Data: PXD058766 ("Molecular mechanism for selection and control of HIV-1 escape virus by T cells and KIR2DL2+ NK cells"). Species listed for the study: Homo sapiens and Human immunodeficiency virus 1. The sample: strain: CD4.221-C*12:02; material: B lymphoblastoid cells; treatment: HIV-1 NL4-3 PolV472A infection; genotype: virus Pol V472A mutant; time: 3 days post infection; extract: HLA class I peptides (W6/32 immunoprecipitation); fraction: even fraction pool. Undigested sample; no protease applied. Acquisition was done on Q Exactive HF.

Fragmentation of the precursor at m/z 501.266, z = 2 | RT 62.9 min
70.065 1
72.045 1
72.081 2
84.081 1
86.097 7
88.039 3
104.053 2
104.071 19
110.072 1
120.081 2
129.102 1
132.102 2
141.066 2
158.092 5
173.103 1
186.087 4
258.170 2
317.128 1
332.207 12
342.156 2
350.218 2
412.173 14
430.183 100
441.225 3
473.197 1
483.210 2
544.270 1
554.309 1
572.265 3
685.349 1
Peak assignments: 342.156 -> b3 +FGH, 473.197 -> b4 +M, 572.265 -> b5 +V, 685.349 -> b6 +L, 544.270 -> a5, 72.081 -> V immonium, 86.097 -> L/I immonium, 104.053 -> M immonium, 110.072 -> H immonium, 120.081 -> F immonium
Best hit: FGHMVLALGG - 80%